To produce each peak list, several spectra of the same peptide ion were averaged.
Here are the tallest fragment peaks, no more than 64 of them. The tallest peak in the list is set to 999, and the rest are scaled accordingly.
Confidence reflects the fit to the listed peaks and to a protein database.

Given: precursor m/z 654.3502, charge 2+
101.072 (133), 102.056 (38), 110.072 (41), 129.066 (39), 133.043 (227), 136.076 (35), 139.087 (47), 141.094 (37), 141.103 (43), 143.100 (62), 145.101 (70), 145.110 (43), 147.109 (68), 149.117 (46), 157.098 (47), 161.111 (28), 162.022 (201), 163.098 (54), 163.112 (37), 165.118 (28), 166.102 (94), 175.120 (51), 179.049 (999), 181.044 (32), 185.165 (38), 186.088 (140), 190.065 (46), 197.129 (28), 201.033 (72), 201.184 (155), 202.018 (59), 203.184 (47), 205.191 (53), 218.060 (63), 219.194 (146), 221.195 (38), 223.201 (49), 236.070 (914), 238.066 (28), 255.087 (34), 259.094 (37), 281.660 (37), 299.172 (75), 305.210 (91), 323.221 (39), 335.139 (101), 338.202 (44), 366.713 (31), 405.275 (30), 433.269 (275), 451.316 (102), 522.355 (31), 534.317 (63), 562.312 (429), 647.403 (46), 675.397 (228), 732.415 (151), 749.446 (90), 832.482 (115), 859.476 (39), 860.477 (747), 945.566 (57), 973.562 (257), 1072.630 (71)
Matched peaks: 101.072 -> Imm-Q, 102.056 -> Imm-E, 133.043 -> Imm-C(cam), 157.098 -> int(VG), 179.049 -> y1, 186.088 -> int(GQ), 218.060 -> y2-H2O, 236.070 -> y2, 299.172 -> int(IGQ), 305.210 -> whole tag, 335.139 -> y3, 405.275 -> a1, 433.269 -> b1, 534.317 -> a2, 562.312 -> b2, 647.403 -> a3, 675.397 -> b3, 732.415 -> b4, 832.482 -> a5, 860.477 -> b5, 945.566 -> a6, 973.562 -> b6, 1072.630 -> b7
Sequence: (itraq8)-QEIGQIVGC(cam) (99%)
Explained intensity: 70% | Bonds covered: 8 of 8 | Source protein: DNA-binding transcriptional dual regulator CRP (crp, P0ACJ8) | Protein positions: 171-179 | Protein's organism: Escherichia coli

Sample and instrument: Origin (species): Escherichia coli. The spectra were recorded with HCD fragmentation.